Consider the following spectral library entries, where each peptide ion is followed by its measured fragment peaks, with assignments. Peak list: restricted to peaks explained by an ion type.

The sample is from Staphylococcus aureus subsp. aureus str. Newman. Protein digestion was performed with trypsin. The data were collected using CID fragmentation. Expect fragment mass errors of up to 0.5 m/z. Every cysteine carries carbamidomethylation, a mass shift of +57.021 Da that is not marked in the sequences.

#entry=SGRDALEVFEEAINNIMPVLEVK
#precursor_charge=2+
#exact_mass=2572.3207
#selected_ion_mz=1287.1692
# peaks
416.29|65 b4+
487.22|36 b5+
488.28|67 y4+
572.38|45 a6+
600.32|64 b6+
601.25|33 b6+ isotope
666.55|35 y6-H2O+
684.44|503 y6+
685.47|105 y6+ isotope
729.39|240 b7+
815.49|208 y7+
816.60|49 y7+ isotope
828.49|137 b8+
829.62|39 b8+ isotope
975.48|143 b9+
976.47|58 b9+ isotope
1042.58|166 y9+
1043.63|42 y9+ isotope
1104.55|351 b10+
1105.58|142 b10+ isotope
1139.64|45 y10-NH3+
1140.77|32 y10-NH3+ isotope
1156.64|242 y10+
1157.60|71 y10+ isotope
1233.60|342 b11+
1234.67|148 b11+ isotope
1252.65|45 y11-NH3+
1304.71|185 b12+
1305.83|71 b12+ isotope
1340.70|132 y12+
1341.76|69 y12+ isotope
1417.79|369 b13+
1418.83|112 b13+ isotope
1469.86|175 y13+
1471.00|70 y13+ isotope
1531.78|130 b14+
1532.76|79 b14+ isotope
1598.95|69 y14+
1599.82|30 y14+ isotope
1628.81|30 b15-NH3+
1645.95|184 b15+
1758.96|397 b16+
1759.92|285 b16+ isotope
1845.11|130 y16+
1845.96|96 y16+ isotope
1872.00|76 b17-H2O+
1890.01|999 b17+
1891.07|693 b17+ isotope
1974.03|48 y17+
END
ID confidence: near certain, 99%